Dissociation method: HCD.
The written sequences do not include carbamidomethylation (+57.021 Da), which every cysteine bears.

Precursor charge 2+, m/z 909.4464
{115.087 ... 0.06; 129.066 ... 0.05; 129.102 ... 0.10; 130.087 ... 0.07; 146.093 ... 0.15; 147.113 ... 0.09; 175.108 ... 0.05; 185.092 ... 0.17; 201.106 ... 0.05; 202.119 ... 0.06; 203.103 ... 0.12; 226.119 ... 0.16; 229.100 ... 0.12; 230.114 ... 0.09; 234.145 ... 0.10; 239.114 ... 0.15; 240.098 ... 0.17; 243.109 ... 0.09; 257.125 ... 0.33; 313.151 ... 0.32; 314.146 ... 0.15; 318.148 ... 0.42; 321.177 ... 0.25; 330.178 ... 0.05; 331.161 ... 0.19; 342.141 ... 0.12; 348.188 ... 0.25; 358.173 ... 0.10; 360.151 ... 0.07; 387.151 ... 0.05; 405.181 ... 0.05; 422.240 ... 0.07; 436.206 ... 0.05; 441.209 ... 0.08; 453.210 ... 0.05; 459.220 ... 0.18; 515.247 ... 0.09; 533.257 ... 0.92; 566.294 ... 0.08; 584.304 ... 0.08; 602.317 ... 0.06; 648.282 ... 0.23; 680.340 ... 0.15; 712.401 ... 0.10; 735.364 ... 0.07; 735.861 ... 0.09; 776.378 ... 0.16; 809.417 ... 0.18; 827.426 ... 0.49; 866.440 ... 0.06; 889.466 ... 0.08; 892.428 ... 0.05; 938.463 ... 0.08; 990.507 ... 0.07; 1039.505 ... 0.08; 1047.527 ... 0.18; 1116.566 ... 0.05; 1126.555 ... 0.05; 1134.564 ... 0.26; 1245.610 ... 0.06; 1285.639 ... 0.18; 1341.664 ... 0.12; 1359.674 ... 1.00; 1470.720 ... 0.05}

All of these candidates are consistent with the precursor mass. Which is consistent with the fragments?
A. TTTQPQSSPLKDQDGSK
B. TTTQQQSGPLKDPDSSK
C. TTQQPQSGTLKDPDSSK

The answer is C. Counting the matched b and y ions gives 3 for A, 10 for B and 17 for C.

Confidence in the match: almost certain, 99%
What each peak is:
m/z 1359.67: y13+
m/z 533.26: y5+
m/z 257.13: internal-QQ
m/z 313.15: b3-H2O+
m/z 1134.56: y11+
m/z 321.18: y3+
m/z 648.28: y6+
m/z 331.16: b3+
m/z 459.22: b4+
m/z 1047.53: y10+
m/z 1285.64: b12+
m/z 185.09: b2-H2O+
m/z 776.38: y7+
m/z 226.12: internal-QP
m/z 680.34: y13++
m/z 203.10: b2+
m/z 1341.66: y13-H2O+
m/z 129.10: y1-H2O+
m/z 234.15: y2+
m/z 358.17: internal-TQQ
m/z 515.25: y5-H2O+
m/z 735.86: y14-NH3++
m/z 230.11: internal-TQ
m/z 147.11: y1+
m/z 584.30: internal-PQSGTL
m/z 889.47: y8+
m/z 441.21: b4-H2O+
m/z 990.51: y9+
m/z 735.36: y14-H2O++
m/z 130.09: y1-NH3+
m/z 202.12: internal-TQ-CO
m/z 175.11: a2+
m/z 436.21: y4+
m/z 387.15: internal-PDSS